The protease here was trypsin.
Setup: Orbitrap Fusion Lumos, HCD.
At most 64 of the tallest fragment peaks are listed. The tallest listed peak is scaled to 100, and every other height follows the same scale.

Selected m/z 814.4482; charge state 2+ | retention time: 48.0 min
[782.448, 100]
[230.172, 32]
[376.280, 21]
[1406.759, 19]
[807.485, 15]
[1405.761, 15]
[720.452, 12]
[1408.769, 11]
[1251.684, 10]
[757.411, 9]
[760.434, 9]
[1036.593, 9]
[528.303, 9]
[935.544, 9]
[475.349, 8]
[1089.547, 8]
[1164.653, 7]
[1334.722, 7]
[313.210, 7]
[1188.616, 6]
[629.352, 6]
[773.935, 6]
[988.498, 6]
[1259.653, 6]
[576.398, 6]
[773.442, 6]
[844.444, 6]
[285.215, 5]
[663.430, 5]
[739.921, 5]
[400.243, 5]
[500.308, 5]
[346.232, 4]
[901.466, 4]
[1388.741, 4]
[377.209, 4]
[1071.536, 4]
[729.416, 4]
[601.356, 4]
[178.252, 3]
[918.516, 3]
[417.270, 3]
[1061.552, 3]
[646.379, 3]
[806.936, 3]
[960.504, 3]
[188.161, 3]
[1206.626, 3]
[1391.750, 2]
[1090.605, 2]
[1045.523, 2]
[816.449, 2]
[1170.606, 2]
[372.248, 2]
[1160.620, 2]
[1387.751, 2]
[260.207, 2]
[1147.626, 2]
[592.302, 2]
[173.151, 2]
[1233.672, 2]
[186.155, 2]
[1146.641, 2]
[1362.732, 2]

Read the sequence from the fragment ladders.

At charge 2+, a precursor m/z of 814.4482 gives a neutral mass of 1626.882 Da.

From a start of water plus a proton (19.018), the y ions read from the C-terminal end:
y1 376.280: +357.262 = K(+229.16)
y2 475.349: +99.069 = V
y3 576.398: +101.049 = T
y4 663.430: +87.032 = S
y5 720.452: +57.022 = G
y6 807.485: +87.033 = S
y7 935.544: +128.059 = Q
y8 1036.593: +101.049 = T
y9 1164.653: +128.060 = Q
y10 1251.684: +87.031 = S
Interval from the last y ion to the full peptide (MH+): 376.21 = M(+15.99) with the terminal +229.16

b ladder as read from the N-terminus, with a proton (1.007) as the base:
b1 377.209: +376.202 = M(+15.99) with the terminal +229.16
b3 592.302: +215.093 = a gap (could be N + T, or Q + S, in either order)

Result: (+229.16)-M(+15.99)SQTQSGSTVK(+229.16), 1626.865 Da (calculated).

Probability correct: 99%
Peak identities: 230.172 -> whole tag, 376.280 -> y1, 377.209 -> b1, 400.243 -> b2-CH4SO, 475.349 -> y2, 528.303 -> b3-CH4SO, 576.398 -> y3, 592.302 -> b3, 629.352 -> b4-CH4SO, 663.430 -> y4, 720.452 -> y5, 757.411 -> b5-CH4SO, 782.448 -> precursor-CH4SO^2, 807.485 -> y6, 844.444 -> b6-CH4SO, 901.466 -> b7-CH4SO, 918.516 -> y7-NH3, 935.544 -> y7, 988.498 -> b8-CH4SO, 1036.593 -> y8, 1089.547 -> b9-CH4SO, 1146.641 -> y9-H2O, 1147.626 -> y9-NH3, 1164.653 -> y9, 1188.616 -> b10-CH4SO, 1233.672 -> y10-H2O, 1251.684 -> y10